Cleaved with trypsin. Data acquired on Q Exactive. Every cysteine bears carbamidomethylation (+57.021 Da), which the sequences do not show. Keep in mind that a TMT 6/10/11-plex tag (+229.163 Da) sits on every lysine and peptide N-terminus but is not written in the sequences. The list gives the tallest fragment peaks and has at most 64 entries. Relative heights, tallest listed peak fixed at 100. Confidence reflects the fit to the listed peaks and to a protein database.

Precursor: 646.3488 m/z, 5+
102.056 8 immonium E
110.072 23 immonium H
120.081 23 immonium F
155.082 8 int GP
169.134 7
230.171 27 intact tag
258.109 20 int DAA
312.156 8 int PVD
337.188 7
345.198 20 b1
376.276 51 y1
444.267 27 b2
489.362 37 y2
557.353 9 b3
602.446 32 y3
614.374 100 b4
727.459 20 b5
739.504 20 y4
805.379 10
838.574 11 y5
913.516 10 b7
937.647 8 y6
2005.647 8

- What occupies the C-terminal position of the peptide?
  Lysine, written K.

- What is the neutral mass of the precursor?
  3226.708 Da, calculated as (m/z − 1.00728) × 5.

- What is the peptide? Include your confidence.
  DVLGIEGPVDAAFVCEDHHVVHIIK (99%)